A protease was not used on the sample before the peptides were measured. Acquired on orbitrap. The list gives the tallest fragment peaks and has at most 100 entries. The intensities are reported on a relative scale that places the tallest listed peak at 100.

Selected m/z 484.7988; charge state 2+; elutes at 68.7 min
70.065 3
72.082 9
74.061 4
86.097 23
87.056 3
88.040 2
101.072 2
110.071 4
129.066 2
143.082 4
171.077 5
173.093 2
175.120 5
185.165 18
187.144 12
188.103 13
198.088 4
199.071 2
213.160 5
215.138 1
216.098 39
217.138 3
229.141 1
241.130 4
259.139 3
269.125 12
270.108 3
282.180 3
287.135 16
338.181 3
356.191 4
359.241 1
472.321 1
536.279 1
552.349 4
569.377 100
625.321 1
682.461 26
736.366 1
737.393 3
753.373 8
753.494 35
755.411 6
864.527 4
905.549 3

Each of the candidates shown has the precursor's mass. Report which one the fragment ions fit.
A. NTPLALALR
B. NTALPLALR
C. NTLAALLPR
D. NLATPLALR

It's B: NTALPLALR. Series b and y, matched ions: 5 for A, 8 for B, 4 for C and 4 for D.

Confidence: 99%
Assigned peaks:
imm P	70.065
imm T	74.061
imm L/I	86.097
a1	87.056
TA internal	173.093
y1	175.120
a2	188.103
b2-H2O	198.088
b2-NH3	199.071
b2	216.098
a3	259.139
b3-H2O	269.125
b3-NH3	270.108
ALP internal	282.180
b3	287.135
y3	359.241
y4	472.321
y5-NH3	552.349
y5	569.377
y6	682.461
y7	753.494